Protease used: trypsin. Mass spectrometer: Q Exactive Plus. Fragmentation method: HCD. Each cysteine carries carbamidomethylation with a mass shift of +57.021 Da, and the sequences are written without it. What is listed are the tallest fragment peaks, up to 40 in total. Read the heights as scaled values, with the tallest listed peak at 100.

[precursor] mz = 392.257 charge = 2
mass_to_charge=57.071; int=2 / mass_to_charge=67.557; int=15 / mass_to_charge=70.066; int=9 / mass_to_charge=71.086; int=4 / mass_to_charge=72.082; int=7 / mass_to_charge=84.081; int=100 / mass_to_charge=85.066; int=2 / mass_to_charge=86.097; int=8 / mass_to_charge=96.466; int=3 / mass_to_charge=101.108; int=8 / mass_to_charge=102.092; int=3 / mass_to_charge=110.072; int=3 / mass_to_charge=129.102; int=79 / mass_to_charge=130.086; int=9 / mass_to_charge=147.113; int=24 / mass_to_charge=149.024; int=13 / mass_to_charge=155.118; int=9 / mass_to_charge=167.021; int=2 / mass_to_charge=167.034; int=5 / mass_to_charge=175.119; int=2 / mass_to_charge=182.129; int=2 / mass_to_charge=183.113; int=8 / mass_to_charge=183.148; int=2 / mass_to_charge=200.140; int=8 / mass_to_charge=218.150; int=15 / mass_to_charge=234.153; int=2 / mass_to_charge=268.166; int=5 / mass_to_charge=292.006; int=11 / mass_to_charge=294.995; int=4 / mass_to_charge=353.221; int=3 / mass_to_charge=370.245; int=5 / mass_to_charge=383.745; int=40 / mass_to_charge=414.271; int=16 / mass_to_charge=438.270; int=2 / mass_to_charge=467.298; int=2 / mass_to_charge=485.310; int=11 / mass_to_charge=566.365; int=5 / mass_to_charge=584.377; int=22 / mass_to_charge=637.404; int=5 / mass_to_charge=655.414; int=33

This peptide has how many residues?
8 residues long.

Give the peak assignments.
[(147.113, "y1+"), (218.150, "y2+"), (414.271, "y4+"), (485.310, "y5+"), (584.377, "y6+"), (655.414, "y7+"), (200.140, "b2+"), (370.245, "b4+"), (467.298, "b5+"), (234.153, "b5++"), (566.365, "b6+"), (637.404, "b7+"), (129.102, "y1-H2O+"), (130.086, "y1-NH3+"), (182.129, "b2-H2O+"), (183.113, "b2-NH3+"), (353.221, "b4-NH3+"), (101.108, "a1+"), (383.745, "prec-NH3++"), (268.166, "int VAP"), (70.066, "imm P"), (72.082, "imm V"), (84.081, "imm K-NH3")]

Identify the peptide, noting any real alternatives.
- KAVAPVAK	very high

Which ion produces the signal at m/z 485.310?
m/z 485.310, ion y5+, the last 5 residues (APVAK), charge 1+.